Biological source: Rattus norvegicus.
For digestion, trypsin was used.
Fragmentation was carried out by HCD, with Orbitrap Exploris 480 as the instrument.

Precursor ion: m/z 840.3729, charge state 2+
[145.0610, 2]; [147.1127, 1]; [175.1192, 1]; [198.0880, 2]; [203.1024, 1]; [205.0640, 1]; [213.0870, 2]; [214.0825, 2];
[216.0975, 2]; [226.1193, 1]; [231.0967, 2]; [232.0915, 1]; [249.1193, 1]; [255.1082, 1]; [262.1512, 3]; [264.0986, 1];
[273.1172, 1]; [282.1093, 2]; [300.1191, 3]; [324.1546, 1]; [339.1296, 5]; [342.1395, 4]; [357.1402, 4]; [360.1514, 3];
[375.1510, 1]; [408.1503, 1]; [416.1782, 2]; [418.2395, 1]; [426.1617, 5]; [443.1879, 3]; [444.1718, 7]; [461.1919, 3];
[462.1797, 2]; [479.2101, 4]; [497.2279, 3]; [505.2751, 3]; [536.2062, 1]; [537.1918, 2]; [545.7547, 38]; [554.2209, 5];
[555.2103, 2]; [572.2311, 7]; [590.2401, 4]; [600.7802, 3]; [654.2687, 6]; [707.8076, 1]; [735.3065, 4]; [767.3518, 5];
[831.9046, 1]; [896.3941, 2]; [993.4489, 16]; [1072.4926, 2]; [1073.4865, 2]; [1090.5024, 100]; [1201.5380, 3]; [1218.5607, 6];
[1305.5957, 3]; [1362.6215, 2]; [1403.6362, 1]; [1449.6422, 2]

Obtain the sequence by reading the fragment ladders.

The precursor's neutral mass is 1678.731 Da, given m/z 840.3729 and charge 2+.

y ions: C-terminus first, starting mass water plus a proton (19.018):
y1 175.1192: +156.1014 = R
y2 262.1512: +87.0320 = S
y ion 418.2395: +156.0883 = a gap consistent with R, or G + V
y ion 505.2751: +87.0356 = S
y ion 654.2687: +148.9936 = C(+45.99)
y ion 767.3518: +113.0831 = L/I
y ion 896.3941: +129.0423 = E
y ion 993.4489: +97.0548 = P
y ion 1090.5024: +97.0535 = P
y ion 1218.5607: +128.0583 = Q
y ion 1305.5957: +87.0350 = S
y ion 1362.6215: +57.0258 = G
y ion 1449.6422: +87.0207 = S
Subtracting the last y ion from MH+: 230.10 = a gap consistent with E + T, or M + V

For the b series, read from the N-terminus and start from a proton (1.007):
b2 231.0967: +230.0894 = a gap consistent with E + T, or M + V
b4 375.1510: +144.0543 = a gap consistent with G + S
b5 462.1797: +87.0287 = S
b6 590.2401: +128.0604 = Q

These singly charged ions give only part of the sequence: <230.0894>SGSQPPELC[Methylthio]S<156.0883>SR. Any L could be I.

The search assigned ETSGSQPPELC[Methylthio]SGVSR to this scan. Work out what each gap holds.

230.0894: ET, 230.090 by calculation
156.0883: GV, 156.090 by calculation
Calculated mass 1678.729 Da; observed 1678.731 Da.

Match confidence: 99%
Peak annotations:
| m/z | ion |
|---|---|
| 175.1192 | y1 +R |
| 262.1512 | y2 +S |
| 418.2395 | y4 +GV |
| 505.2751 | y5 +S |
| 654.2687 | y6 +C[Methylthio] |
| 767.3518 | y7 +L |
| 896.3941 | y8 +E |
| 993.4489 | y9 +P |
| 497.2279 | y9²⁺ |
| 1090.5024 | y10 +P |
| 545.7547 | y10²⁺ |
| 1218.5607 | y11 +Q |
| 1305.5957 | y12 +S |
| 1362.6215 | y13 +G |
| 1449.6422 | y14 +S |
| 231.0967 | b2 +ET |
| 375.1510 | b4 +SG |
| 462.1797 | b5 +S |
| 590.2401 | b6 +Q |
| 1072.4926 | y10-H2O |
| 1073.4865 | y10-NH3 |
| 1201.5380 | y11-NH3 |
| 600.7802 | y11-H2O²⁺ |
| 213.0870 | b2-H2O |
| 300.1191 | b3-H2O |
| 357.1402 | b4-H2O |
| 444.1718 | b5-H2O |
| 572.2311 | b6-H2O |
| 203.1024 | a2 |
| 145.0610 | int(SG) |
| 198.0880 | int(SQ-H2O) |
| 214.0825 | int(SGS-H2O) |
| 216.0975 | int(SQ) |
| 226.1193 | int(QP) |
| 232.0915 | int(SGS) |
| 255.1082 | int(GSQ-H2O) |
| 273.1172 | int(GSQ) |
| 324.1546 | int(PPE) |
| 360.1514 | int(SGSQ) |